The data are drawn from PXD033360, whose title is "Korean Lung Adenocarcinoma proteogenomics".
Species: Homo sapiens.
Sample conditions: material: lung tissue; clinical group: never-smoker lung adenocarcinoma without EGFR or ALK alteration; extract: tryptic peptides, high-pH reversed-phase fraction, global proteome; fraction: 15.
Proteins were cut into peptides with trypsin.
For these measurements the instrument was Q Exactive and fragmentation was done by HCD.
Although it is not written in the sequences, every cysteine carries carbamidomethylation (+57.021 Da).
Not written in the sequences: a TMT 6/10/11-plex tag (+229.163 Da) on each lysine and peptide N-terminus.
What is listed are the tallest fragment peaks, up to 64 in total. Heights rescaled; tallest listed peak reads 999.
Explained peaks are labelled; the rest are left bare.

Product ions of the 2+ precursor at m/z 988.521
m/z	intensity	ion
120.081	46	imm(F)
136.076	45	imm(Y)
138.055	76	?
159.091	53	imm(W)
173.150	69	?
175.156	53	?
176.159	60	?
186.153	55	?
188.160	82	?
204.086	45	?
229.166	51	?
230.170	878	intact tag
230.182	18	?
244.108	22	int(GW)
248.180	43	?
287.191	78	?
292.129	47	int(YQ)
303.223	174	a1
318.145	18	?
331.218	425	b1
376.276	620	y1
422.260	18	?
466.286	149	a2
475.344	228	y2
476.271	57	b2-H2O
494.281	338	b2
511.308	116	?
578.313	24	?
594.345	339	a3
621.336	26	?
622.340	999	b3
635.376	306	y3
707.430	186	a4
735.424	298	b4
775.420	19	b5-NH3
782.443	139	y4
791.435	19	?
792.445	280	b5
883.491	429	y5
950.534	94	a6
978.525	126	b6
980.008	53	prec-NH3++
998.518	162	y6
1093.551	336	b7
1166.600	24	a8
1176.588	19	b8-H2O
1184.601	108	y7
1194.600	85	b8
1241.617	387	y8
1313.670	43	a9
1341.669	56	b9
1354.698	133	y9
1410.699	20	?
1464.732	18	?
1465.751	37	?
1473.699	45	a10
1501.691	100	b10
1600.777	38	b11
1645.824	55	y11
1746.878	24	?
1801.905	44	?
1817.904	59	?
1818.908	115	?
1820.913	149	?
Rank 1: TYQIGWDTFCVK - 99%
Calculated monoisotopic mass: 1975.0279 Da | Explained intensity: 86% | Bonds covered: 11 of 11 | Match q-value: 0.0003 | From protein: Collagen alpha-1(XII) chain (COL12A1, Q99715) | Protein positions: 2212-2223